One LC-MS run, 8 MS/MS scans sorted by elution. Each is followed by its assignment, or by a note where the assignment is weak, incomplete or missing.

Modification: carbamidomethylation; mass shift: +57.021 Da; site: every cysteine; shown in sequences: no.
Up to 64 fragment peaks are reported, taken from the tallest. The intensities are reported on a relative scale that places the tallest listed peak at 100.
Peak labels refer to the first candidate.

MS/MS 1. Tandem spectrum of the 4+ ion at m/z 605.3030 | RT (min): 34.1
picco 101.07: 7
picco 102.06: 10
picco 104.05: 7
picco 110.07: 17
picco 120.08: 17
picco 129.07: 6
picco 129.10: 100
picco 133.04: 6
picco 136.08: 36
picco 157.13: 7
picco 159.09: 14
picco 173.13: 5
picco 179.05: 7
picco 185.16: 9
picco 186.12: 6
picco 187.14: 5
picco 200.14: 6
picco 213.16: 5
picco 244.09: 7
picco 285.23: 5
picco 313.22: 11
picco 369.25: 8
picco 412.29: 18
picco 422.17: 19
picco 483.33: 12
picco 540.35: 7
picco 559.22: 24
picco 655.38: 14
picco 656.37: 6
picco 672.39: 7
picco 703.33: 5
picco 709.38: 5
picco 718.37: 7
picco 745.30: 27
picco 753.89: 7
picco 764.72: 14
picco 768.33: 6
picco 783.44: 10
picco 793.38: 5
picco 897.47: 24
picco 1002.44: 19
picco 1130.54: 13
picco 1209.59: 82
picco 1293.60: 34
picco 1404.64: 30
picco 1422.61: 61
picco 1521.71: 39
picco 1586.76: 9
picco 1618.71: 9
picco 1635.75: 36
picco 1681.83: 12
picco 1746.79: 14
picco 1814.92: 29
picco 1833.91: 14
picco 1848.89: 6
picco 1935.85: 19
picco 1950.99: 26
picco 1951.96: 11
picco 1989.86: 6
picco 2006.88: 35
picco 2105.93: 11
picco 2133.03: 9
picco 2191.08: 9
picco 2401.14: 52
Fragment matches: 102.06 immonium E, 110.07 immonium H, 129.07 int(AG), 133.04 immonium C(cam), 136.08 immonium Y, 159.09 immonium W, 179.05 y(1)+, 185.16 int(IV-CO), 186.12 int(KG), 200.14 b(2)+, 213.16 int(IV), 244.09 int(DQ), 285.23 a(3)+, 313.22 b(3)+, 412.29 b(4)+, 422.17 y(3)+, 483.33 b(5)+, 540.35 b(6)+, 559.22 y(4)+, 655.38 b(7)+, 745.30 y(5)+, 783.44 b(8)+, 897.47 b(9)+, 1002.44 y(8)+, 1130.54 y(9)+, 1209.59 p++, 1293.60 y(10)+, 1404.64 y(11)-H2O+, 1521.71 y(12)+, 1618.71 y(13)-NH3+, 1635.75 y(13)+, 1746.79 y(14)-NH3+, 1935.85 y(16)+, 1989.86 y(17)-NH3+, 2006.88 y(17)+, 2105.93 y(18)+
Candidates:
1. KAIVAGDQNVEYKGTVWHKDC (prob. 99%)
Matched intensity: 59%
Backbone bonds with an ion: 15 of 20

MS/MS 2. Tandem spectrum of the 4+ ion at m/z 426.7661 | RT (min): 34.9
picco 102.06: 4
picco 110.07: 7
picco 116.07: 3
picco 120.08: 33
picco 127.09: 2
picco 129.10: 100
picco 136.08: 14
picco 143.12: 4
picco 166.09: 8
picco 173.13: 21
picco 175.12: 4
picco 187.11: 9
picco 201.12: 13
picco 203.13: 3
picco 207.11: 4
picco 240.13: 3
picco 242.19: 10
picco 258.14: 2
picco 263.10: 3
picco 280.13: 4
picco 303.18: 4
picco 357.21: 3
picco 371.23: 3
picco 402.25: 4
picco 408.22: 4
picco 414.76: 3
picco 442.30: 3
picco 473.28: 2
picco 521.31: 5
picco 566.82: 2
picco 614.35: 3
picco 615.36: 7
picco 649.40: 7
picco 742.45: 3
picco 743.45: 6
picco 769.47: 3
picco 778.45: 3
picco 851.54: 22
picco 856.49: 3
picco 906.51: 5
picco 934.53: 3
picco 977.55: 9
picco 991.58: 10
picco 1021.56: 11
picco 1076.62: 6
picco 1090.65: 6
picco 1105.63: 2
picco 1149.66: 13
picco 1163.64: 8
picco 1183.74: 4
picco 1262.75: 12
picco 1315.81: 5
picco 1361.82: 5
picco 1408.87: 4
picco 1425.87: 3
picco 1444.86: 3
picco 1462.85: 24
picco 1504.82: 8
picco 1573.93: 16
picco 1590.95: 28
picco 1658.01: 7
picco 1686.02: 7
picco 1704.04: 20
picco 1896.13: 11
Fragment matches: no ion series assigned
Candidates: no peptide assigned

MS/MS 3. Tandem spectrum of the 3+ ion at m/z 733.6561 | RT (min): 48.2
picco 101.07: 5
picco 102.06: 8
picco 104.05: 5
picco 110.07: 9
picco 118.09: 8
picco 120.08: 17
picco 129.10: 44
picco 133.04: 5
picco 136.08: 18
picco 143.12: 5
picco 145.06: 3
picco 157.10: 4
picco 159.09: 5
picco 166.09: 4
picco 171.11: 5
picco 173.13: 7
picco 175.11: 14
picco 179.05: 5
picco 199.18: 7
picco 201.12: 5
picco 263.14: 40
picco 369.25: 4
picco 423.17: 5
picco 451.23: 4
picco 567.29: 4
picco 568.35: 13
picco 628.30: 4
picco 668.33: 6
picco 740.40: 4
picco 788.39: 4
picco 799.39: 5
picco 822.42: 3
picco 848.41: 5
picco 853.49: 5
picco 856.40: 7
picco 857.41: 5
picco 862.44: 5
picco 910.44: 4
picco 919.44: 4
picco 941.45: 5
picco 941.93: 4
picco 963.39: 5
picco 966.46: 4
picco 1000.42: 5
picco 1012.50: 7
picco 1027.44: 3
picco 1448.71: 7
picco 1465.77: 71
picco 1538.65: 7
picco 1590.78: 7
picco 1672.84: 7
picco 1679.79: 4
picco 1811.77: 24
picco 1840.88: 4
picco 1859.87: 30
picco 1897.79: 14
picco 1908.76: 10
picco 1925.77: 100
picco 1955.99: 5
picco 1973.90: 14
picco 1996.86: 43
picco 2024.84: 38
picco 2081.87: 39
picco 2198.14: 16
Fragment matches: 102.06 immonium E, 104.05 immonium M, 118.09 y(1)+, 120.08 immonium F, 133.04 immonium C(cam), 145.06 b(2)+, 157.10 y(2)-H2O+, 175.11 y(2)+, 919.44 y(8)+, 963.39 b(16)++, 1897.79 a(16)+, 1908.76 b(16)-NH3+, 1925.77 b(16)+, 1996.86 a(17)+, 2024.84 b(17)+, 2081.87 b(18)+
Candidates:
1. SGNEDEFRDMVTRCNNVGV (prob. 90%)
Matched intensity: 40%
Backbone bonds with an ion: 5 of 18

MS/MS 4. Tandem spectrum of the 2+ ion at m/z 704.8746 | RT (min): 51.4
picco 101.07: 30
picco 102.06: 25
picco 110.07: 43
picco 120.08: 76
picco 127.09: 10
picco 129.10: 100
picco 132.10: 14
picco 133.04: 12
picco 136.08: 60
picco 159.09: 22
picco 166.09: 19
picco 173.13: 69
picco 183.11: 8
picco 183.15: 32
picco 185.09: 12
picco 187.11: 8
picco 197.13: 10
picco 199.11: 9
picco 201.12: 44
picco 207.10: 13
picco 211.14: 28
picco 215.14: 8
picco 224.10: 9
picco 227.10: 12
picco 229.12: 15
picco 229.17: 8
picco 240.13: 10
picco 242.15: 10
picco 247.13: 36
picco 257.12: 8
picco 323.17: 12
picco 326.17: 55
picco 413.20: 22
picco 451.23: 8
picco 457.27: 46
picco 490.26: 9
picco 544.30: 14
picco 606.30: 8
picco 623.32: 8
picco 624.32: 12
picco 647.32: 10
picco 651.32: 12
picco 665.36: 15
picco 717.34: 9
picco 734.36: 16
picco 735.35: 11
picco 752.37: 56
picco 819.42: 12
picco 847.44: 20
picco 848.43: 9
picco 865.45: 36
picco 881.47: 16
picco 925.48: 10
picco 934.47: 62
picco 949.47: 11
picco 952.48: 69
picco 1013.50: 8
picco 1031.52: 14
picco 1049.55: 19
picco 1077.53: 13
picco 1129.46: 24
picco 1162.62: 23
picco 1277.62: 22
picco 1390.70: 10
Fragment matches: 101.07 immonium Q, 110.07 immonium H, 132.10 y(1)+, 173.13 a(2)+, 183.11 b(2)-H2O+, 183.15 int(PL-CO), 185.09 int(SP), 197.13 int(TI-H2O), 201.12 b(2)+, 211.14 int(PL), 215.14 int(TI), 229.12 y(2)-H2O+, 242.15 int(IQ), 247.13 y(2)+, 326.17 int(PLD), 413.20 int(SPLD), 457.27 y(4)+, 544.30 y(5)+, 623.32 a(6)+, 651.32 b(6)+, 734.36 b(7)-H2O+, 735.35 b(7)-NH3+, 752.37 b(7)+, 847.44 b(8)-H2O+, 848.43 b(8)-NH3+, 865.45 b(8)+, 934.47 b(9)-H2O+, 952.48 b(9)+, 1031.52 b(10)-H2O+, 1049.55 b(10)+, 1162.62 b(11)+
Candidates:
1. SIQGQHTISPLDL (prob. 98%)
Matched intensity: 58%
Backbone bonds with an ion: 8 of 12

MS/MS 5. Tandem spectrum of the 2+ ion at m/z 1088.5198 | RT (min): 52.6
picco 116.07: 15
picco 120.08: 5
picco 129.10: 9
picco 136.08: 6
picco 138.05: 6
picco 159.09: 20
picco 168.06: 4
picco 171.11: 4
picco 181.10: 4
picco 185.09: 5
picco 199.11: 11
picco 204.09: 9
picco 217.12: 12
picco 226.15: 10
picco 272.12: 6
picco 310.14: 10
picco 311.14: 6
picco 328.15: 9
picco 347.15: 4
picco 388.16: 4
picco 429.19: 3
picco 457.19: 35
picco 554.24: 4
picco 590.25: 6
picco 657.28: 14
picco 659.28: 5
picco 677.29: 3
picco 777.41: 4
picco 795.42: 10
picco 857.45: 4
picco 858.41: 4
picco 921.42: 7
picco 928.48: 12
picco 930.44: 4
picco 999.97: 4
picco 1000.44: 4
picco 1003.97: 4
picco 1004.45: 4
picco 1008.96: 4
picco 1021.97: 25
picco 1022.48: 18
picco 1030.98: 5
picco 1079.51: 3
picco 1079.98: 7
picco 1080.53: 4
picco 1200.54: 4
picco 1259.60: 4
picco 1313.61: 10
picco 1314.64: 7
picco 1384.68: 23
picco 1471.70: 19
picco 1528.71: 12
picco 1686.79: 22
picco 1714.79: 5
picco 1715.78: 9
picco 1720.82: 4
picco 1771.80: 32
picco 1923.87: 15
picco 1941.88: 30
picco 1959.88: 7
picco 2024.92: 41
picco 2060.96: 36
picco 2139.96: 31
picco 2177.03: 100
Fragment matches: 116.07 y(1)+, 159.09 immonium W, 171.11 a(2)+, 181.10 b(2)-H2O+, 199.11 b(2)+, 217.12 y(2)+, 226.15 int(PK), 310.14 b(3)-H2O+, 328.15 b(3)+, 347.15 int(GSTT), 388.16 int(SGWG), 429.19 a(4)+, 457.19 b(4)+, 554.24 b(5)+, 777.41 b(7)-H2O+, 795.42 b(7)+, 921.42 b(18)-NH3++, 1021.97 b(20)-H2O++, 1022.48 b(20)-NH3++, 1030.98 b(20)++, 1079.51 p-H2O++, 1079.98 p-NH3++, 1200.54 b(11)+, 1313.61 b(12)+, 1384.68 b(13)+, 1471.70 b(14)+, 1528.71 b(15)+, 1714.79 b(16)+, 1771.80 b(17)+, 1941.88 b(19)-H2O+, 1959.88 b(19)+, 2060.96 b(20)+
Candidates:
1. PTEEPKLGSTCLASGWGSTTP (prob. 99%)
Matched intensity: 53%
Backbone bonds with an ion: 14 of 20

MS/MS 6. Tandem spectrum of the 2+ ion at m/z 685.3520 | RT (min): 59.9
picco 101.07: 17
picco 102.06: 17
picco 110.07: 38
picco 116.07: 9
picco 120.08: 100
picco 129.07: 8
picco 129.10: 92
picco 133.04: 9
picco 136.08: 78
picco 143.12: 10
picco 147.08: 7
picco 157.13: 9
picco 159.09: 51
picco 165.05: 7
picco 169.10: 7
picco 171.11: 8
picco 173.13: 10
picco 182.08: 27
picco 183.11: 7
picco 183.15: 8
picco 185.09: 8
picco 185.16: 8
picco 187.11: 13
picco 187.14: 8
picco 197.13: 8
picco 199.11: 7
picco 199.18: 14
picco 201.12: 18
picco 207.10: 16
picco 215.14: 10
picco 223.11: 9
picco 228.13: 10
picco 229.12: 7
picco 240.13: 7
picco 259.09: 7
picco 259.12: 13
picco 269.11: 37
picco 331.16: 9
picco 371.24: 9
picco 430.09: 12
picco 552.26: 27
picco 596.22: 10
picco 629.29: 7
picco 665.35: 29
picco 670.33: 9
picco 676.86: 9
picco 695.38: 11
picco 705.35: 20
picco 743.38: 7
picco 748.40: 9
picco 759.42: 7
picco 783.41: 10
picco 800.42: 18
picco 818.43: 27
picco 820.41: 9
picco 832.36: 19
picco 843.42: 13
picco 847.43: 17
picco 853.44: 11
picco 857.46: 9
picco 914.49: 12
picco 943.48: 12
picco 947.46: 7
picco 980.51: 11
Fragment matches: 101.07 immonium Q, 136.08 immonium Y, 182.08 y(1)+, 187.14 a(2)+, 197.13 b(2)-H2O+, 215.14 b(2)+, 269.11 y(2)+, 552.26 y(5)+, 665.35 y(6)+, 705.35 b(6)+, 800.42 b(7)-H2O+, 818.43 b(7)+
Candidates:
1. TLQQAYLPSVSY (prob. 90%)
Matched intensity: 29%
Backbone bonds with an ion: 5 of 11

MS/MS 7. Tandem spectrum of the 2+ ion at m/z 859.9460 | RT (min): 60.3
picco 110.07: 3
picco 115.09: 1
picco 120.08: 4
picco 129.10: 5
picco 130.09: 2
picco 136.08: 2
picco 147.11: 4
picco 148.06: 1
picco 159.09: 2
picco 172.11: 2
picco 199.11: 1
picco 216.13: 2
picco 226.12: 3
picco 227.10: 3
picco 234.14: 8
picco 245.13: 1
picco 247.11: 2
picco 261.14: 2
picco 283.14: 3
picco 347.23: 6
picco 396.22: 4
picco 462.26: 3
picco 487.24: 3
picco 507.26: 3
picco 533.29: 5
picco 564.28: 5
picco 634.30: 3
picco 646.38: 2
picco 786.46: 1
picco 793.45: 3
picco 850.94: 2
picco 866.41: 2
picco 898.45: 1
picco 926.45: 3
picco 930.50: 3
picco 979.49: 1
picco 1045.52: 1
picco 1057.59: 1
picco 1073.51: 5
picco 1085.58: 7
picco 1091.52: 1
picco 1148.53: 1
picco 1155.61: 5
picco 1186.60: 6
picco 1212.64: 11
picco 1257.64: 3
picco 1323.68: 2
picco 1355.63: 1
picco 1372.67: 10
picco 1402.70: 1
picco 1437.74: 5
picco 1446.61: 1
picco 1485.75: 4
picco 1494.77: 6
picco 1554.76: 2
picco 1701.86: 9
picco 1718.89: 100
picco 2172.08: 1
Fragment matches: 110.07 immonium H, 120.08 immonium F, 129.10 y(1)-H2O+, 130.09 y(1)-NH3+, 147.11 y(1)+, 216.13 y(2)-H2O+, 226.12 int(PQ), 234.14 y(2)+, 283.14 int(GPQ), 347.23 y(3)+, 396.22 int(LGPQ), 462.26 y(4)+, 507.26 b(5)+, 533.29 y(5)+, 564.28 b(6)+, 646.38 y(6)+, 793.45 y(7)+, 850.94 p-H2O++, 898.45 a(9)+, 926.45 b(9)+, 930.50 y(8)+, 1045.52 a(10)+, 1073.51 b(10)+, 1155.61 y(10)+, 1186.60 b(11)+, 1212.64 y(11)+, 1257.64 b(12)+, 1323.68 y(12)-NH3+, 1355.63 b(13)-NH3+, 1372.67 b(13)+, 1437.74 y(13)+, 1485.75 b(14)+, 1494.77 y(14)+, 1554.76 b(15)-H2O+, 1718.89 p+
Candidates:
1. [Gln->pyro-Glu]-QLGPQGPQHFIADLSK (prob. 99%)
Matched intensity: 83%
Backbone bonds with an ion: 12 of 15

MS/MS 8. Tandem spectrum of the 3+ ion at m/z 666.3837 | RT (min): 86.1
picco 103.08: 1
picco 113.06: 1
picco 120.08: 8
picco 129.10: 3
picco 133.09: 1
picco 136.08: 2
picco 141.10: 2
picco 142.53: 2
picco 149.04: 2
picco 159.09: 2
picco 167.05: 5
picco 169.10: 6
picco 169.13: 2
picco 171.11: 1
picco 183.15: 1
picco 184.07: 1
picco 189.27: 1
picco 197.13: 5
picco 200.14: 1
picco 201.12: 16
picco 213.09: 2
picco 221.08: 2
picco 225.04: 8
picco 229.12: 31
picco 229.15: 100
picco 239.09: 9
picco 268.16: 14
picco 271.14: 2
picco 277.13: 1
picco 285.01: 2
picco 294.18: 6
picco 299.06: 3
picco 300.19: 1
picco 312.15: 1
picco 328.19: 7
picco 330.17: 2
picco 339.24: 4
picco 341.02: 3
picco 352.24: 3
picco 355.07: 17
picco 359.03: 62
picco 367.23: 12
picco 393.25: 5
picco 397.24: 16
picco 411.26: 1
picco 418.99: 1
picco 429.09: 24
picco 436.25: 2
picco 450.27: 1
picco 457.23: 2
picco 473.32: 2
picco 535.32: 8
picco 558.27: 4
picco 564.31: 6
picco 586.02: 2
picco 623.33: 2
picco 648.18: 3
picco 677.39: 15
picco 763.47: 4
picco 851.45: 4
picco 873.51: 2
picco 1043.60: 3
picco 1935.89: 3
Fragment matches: 201.12 a(2)+, 229.12 b(2)+, 229.15 y(2)+, 268.16 int(PVA), 271.14 int(VGN), 294.18 int(PPV), 300.19 y(3)+, 312.15 int(VET-H2O), 328.19 b(3)+, 330.17 int(VET), 367.23 int(PVAV), 393.25 int(PPVV), 397.24 y(4)+, 450.27 int(PPVVG), 457.23 b(4)+, 535.32 int(PVAVPA), 558.27 b(5)+, 564.31 int(PPVVGN), 763.47 y(8)+, 851.45 b(8)+
Candidates:
1. DLVETPPVVGNLPVAVPAPL (prob. 90%)
Matched intensity: 52%
Backbone bonds with an ion: 9 of 19

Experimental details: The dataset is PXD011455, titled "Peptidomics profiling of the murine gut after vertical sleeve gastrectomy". The sample was taken from Mus musculus. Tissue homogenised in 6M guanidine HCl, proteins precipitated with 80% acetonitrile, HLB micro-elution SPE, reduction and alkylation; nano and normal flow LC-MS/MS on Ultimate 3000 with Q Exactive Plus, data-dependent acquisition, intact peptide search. Conditions of this sample: extract: 80% acetonitrile supernatant, HLB solid phase extraction, reduced and alkylated peptides. Digestion: none; peptides measured without protease treatment.